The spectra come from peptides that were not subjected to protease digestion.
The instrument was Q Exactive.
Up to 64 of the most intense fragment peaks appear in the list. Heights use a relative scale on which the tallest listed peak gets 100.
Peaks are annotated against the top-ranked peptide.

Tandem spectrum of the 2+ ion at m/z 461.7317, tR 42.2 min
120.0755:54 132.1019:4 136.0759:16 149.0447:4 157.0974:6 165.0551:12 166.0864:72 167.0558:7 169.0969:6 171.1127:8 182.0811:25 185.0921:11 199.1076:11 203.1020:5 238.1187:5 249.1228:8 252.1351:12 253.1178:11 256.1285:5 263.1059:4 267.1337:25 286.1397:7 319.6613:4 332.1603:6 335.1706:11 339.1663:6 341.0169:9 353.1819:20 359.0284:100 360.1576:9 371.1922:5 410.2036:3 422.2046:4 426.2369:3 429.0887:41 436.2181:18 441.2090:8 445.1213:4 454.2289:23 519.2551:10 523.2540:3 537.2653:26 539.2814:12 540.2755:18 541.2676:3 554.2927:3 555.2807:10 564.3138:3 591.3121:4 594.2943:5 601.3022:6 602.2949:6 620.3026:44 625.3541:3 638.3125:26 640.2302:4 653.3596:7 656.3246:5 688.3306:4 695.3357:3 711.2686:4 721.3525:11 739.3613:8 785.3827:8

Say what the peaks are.
166.0864 is y1 +F | 267.1337 is y2 +T | 199.1076 is b2 +TP | 286.1397 is b3 +S | 454.2289 is b5 +PA | 555.2807 is b6 +T | 656.3246 is b7 +T | 249.1228 is y2-H2O | 436.2181 is b5-H2O | 537.2653 is b6-H2O | 638.3125 is b7-H2O | 739.3613 is b8-H2O | 171.1127 is a2 | 426.2369 is a5 | 238.1187 is int(SPA-H2O) | 256.1285 is int(SPA) | 353.1819 is int(PSPA) | 371.1922 is int(PATT)

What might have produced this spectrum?
TPSPATTTF [very high, 99%]

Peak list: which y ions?
y1 and y2.

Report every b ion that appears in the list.
b2, b3, b5, b6 and b7.

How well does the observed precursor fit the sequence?
The deviation from the calculated m/z of 461.7295 is +4.9 ppm.